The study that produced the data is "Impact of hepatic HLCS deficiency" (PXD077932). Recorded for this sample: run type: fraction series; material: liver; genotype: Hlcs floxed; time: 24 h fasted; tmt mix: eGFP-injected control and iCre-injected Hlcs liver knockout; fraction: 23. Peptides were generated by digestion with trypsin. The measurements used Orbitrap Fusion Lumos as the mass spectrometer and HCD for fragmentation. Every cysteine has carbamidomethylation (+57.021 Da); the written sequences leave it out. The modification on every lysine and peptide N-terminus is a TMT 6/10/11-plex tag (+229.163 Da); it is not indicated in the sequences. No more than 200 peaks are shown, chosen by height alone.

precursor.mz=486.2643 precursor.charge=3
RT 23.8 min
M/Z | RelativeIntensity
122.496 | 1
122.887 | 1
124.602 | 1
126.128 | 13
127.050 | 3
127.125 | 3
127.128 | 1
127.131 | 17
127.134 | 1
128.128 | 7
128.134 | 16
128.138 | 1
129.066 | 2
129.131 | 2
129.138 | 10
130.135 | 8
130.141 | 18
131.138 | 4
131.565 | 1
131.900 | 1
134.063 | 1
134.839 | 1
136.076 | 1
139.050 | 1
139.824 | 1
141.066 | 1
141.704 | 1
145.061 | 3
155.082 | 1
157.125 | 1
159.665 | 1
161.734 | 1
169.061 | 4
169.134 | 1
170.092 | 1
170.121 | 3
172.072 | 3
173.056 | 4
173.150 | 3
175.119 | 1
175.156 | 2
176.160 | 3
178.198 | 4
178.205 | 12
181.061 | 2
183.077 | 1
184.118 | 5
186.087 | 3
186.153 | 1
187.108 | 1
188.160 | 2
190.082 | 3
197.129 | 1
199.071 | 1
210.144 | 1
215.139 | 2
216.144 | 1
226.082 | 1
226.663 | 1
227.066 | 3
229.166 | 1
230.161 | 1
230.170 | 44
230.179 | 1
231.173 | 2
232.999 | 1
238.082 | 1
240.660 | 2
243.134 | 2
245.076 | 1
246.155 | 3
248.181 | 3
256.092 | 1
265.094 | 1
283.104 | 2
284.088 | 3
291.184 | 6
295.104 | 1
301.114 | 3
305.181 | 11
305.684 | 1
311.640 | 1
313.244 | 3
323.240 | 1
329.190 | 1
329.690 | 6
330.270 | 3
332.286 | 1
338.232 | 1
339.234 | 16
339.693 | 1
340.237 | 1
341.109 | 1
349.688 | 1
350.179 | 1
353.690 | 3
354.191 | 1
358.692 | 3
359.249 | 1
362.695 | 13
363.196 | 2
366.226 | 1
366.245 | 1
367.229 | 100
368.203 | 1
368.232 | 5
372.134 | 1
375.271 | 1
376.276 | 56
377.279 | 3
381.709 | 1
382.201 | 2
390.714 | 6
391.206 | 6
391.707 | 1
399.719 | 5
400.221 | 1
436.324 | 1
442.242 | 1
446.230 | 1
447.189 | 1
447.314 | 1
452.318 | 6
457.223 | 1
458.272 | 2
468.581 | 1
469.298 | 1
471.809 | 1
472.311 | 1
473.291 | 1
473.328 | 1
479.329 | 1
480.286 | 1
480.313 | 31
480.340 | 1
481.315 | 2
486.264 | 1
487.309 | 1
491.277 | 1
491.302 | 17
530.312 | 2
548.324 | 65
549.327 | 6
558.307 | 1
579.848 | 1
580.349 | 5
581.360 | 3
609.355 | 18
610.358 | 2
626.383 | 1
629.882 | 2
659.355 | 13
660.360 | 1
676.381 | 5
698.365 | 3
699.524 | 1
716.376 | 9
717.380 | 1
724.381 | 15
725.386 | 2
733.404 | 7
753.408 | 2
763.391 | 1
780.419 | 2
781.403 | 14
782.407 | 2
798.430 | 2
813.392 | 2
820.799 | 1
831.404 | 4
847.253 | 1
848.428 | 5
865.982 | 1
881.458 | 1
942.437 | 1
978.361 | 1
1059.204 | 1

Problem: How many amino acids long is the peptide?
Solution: It has 9 residues.

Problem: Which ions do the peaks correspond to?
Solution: 376.28 -> y1 | 491.30 -> y2 | 246.16 -> y2++ | 548.32 -> y3 | 676.38 -> y4 | 733.40 -> y5 | 848.43 -> y6 | 367.23 -> b1 | 184.12 -> b1++ | 480.31 -> b2 | 240.66 -> b2++ | 609.36 -> b3 | 305.18 -> b3++ | 724.38 -> b4 | 362.70 -> b4++ | 781.40 -> b5 | 391.21 -> b5++ | 359.25 -> y1-NH3 | 473.29 -> y2-H2O | 530.31 -> y3-H2O | 659.36 -> y4-NH3 | 329.69 -> y4-H2O++ | 716.38 -> y5-NH3 | 358.69 -> y5-NH3++ | 831.40 -> y6-NH3 | 353.69 -> b4-H2O++ | 763.39 -> b5-H2O | 382.20 -> b5-H2O++ | 446.23 -> b6-H2O++ | 339.23 -> a1 | 452.32 -> a2 | 581.36 -> a3 | 753.41 -> a5 | 486.26 -> parent+++ | 145.06 -> internal N[Deamidated]G-CO | 173.06 -> internal N[Deamidated]G | 186.09 -> internal GQ | 215.14 -> internal IE-CO | 227.07 -> internal EN[Deamidated]-H2O | 243.13 -> internal IE | 245.08 -> internal EN[Deamidated] | 301.11 -> internal N[Deamidated]GQ | 230.17 -> intact tag | 126.13 -> reporter ion | 127.13 -> reporter ion | 127.13 -> reporter ion | 127.13 -> reporter ion | 127.13 -> reporter ion | 128.13 -> reporter ion | 128.13 -> reporter ion | 128.14 -> reporter ion | 129.13 -> reporter ion | 129.14 -> reporter ion | 130.14 -> reporter ion | 130.14 -> reporter ion | 131.14 -> reporter ion | 231.17 -> intact tag iso1 | 305.68 -> b3++ iso1 | 340.24 -> a1 iso1 | 354.19 -> b4-H2O++ iso1 | 363.20 -> b4++ iso1 | 368.23 -> b1 iso1 | 377.28 -> y1 iso1 | 391.71 -> b5++ iso1 | 481.32 -> b2 iso1 | 549.33 -> y3 iso1 | 610.36 -> b3 iso1 | 660.36 -> y4-NH3 iso1 | 717.38 -> y5-NH3 iso1 | 725.39 -> b4 iso1 | 782.41 -> b5 iso1

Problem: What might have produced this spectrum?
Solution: HIEN[Deamidated]GQGDK
Reliability: 99%

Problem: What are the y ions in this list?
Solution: y1, y2, y3, y4, y5 and y6.